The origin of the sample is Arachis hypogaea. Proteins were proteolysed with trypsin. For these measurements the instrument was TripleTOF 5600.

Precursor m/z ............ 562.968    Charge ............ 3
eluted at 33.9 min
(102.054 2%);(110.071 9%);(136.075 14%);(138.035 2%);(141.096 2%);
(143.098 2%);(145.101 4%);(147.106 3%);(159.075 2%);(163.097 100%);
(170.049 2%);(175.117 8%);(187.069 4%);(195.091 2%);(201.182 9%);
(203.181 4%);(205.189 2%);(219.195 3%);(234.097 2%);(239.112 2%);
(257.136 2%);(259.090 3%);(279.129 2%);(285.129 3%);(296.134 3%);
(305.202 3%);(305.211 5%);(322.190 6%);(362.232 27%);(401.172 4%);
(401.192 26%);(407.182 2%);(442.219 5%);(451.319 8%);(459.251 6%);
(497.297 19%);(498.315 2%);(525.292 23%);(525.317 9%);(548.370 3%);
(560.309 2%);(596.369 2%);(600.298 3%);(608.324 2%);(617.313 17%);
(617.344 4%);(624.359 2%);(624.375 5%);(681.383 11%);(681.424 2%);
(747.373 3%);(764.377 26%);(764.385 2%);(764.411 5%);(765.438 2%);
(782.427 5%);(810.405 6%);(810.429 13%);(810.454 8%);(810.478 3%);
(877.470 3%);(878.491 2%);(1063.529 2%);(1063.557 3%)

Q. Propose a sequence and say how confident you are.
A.
- [iTRAQ8plex]-GYVGEIFGTHFR 99%

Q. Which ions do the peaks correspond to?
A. immonium E (102.054); immonium H (110.071); immonium Y (136.075); y1 (175.117); internal GTH (296.134); tag ion (305.211); y2 (322.190); b1 (362.232); y3-17 (442.219); y3 (459.251); a2 (497.297); b2 (525.292); a3 (596.369); y5-17 (600.298); y5 (617.313); b3 (624.359); b4 (681.383); y6 (764.385); a5 (782.427); b5 (810.429); y7 (877.470); y9 (1063.529)

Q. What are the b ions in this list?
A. b1, b2, b3, b4 and b5.

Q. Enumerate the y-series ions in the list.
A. y1, y2, y3, y5, y6, y7 and y9.